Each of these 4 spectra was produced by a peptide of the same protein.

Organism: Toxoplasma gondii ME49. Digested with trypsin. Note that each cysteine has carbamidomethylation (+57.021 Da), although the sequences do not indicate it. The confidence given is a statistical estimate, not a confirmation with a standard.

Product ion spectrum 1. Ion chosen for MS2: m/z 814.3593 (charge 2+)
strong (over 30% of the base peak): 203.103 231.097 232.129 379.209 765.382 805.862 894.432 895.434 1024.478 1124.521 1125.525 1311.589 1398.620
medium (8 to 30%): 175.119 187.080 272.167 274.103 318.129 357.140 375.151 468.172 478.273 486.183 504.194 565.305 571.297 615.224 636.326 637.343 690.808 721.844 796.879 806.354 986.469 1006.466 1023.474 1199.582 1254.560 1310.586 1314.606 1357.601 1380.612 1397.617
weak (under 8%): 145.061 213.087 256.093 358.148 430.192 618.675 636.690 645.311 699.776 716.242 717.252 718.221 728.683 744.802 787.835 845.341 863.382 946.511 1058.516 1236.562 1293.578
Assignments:
y1 175.12
y3 379.21
y4 478.27
y5 565.31
y7 765.38
y8 894.43
y9 1023.47
y10 1124.52
y12 1310.59
y13 1397.62
b2 231.10
b3 318.13
b4 375.15
b5 504.19
b2-H2O 213.09
b4-H2O 357.14
b5-H2O 486.18
a2 203.10
int SG 145.06
int ESG-H2O 256.09
int ESG 274.10
Suggested sequence: TESGETEEEASVFGR (high)

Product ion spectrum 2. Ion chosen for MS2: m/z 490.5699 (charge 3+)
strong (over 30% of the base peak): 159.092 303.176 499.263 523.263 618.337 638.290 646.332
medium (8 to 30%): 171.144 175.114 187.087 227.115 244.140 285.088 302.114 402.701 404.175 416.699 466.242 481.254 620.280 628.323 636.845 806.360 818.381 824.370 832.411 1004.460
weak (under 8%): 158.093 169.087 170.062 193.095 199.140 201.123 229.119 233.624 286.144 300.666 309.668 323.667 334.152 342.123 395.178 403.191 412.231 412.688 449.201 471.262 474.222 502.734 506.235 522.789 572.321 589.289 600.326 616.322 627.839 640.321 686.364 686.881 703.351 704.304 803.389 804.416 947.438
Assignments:
y3 303.18
y4 466.24
y4^2 233.62
y5 523.26
y6 638.29
y7 824.37
y7^2 412.69
b2 244.14
b4 412.23
b5 499.26
b6 646.33
b6^2 323.67
b7 832.41
b8 947.44
b8^2 474.22
b9 1004.46
b9^2 502.73
y1-NH3 158.09
y5-NH3 506.24
y6-H2O 620.28
y7-H2O 806.36
y7-NH3^2 404.18
b2-NH3 227.12
b5-H2O 481.25
b6-H2O 628.32
a6 618.34
a7 804.42
int WD 302.11
int PASFWD 704.30
immonium W 159.09
Suggested sequence: SRPASFWDGYGAR (high)

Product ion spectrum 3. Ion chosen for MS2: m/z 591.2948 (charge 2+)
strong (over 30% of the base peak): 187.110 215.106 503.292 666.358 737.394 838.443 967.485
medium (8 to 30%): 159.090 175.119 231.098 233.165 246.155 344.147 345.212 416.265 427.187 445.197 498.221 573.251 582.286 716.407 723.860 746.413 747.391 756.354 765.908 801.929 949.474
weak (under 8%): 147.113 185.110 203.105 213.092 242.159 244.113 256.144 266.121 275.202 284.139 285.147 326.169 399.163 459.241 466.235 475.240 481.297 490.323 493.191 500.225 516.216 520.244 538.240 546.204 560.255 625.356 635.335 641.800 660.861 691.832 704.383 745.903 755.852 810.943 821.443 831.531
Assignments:
y1 175.12
y2 246.16
y4 416.27
y5 503.29
y6 666.36
y7 737.39
y8 838.44
y9 967.49
b2 215.11
b3 344.15
b4 445.20
y9-H2O 949.47
y9-H2O^2 475.24
b4-H2O 427.19
b5-H2O 498.22
a2 187.11
precursor-H2O^2 582.29
int ET-CO 203.11
int ET 231.10
Suggested sequence: DVETAYSAVAR (high)

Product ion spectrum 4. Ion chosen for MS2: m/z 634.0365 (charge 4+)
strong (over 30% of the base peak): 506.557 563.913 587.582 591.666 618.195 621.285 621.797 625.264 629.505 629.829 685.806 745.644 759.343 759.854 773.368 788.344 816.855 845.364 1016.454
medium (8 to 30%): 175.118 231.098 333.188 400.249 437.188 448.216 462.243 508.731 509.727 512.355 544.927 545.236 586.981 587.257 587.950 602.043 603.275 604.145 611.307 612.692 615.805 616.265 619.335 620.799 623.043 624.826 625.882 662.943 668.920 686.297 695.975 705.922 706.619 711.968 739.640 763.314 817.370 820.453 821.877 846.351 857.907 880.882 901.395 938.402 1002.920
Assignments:
y1 175.12
y3 333.19
y4 448.22
y11^2 621.29
y12^2 685.81
y13^2 759.34
y13^3 506.56
y14^2 816.86
y15^2 845.36
y15^3 563.91
y16^2 880.88
y17^2 938.40
y18^2 1002.92
y19^3 711.97
y20^3 745.64
y21^3 788.34
b7 773.37
b10 1016.45
b10^2 508.73
b15^2 821.88
b19^3 695.98
y6-H2O 616.27
y8-H2O^2 437.19
int TE 231.10
Suggested sequence: GLKTEEDAGDFEGRHQEGEDSAR (high)

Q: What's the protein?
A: AP2 domain transcription factor AP2XI-2 (AP2XI2, A0A125YJB8).